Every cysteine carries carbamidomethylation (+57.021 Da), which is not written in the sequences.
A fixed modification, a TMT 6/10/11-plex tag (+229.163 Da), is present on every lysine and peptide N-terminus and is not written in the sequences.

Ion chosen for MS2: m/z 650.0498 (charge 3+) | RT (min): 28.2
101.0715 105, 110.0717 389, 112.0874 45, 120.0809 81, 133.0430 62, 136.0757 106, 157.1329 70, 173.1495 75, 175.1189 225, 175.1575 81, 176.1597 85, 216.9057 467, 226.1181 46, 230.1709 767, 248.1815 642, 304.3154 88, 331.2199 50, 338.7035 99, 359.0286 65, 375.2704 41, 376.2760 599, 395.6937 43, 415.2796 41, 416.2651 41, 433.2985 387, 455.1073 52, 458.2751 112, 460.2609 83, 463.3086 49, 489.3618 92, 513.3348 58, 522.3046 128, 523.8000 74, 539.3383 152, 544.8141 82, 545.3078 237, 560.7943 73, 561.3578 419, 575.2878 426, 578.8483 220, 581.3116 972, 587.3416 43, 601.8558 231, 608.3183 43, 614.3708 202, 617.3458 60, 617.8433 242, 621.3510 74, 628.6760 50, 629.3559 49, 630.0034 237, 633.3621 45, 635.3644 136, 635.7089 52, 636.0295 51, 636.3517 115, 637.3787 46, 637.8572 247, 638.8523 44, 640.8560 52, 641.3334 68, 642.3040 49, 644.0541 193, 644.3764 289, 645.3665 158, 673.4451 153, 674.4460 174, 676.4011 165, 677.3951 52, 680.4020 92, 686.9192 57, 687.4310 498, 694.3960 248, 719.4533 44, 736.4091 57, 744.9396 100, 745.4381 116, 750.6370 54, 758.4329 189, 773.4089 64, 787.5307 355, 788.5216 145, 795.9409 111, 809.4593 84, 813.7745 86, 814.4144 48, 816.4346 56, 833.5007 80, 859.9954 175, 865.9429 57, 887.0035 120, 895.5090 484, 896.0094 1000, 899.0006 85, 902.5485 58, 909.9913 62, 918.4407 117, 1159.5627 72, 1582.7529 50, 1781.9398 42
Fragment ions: 376.2760: y1, 433.2985: y2, 561.3578: y3, 674.4460: y4, 787.5307: y5, 902.5485: y6, 687.4310: y8^2, 744.9396: y9^2, 809.4593: y10^2, 331.2199: b1, 460.2609: b2, 575.2878: b3, 523.8000: b5^2, 581.3116: b6^2, 637.8572: b7^2, 694.3960: b8^2, 758.4329: b9^2, 644.0541: precursor-H2O^3, 644.3764: precursor-NH3^3, 101.0715: immonium Q, 230.1709: whole tag, 745.4381: y9^2 13C
Candidate sequences:
1) TEDNKDLIQGK: 0.99
Mods: only the fixed ones
Chemical formula: C76[13C]12H149N18[15N]3O27
Monoisotopic mass: 1947.1245 Da
Precursor mass error: +1.6 ppm
Matched intensity: 40%
Backbone bonds with an ion: 9 of 10
Protein: Protein disulfide-isomerase A3 (Pdia3, P11598)
Protein positions: 248-258
Species: Rattus norvegicus
Precursor neutral mass: 1947.128 Da
Order not fixed by the main ion series: N4-K5

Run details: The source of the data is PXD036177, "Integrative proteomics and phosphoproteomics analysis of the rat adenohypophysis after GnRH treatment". Source species: Rattus norvegicus. Sample conditions: material: adenohypophysis; multiplexed conditions: negative control and GnRH (gonadorelin) treated. Enzyme used for proteolysis: trypsin. Spectra were recorded on Q Exactive HF using HCD fragmentation.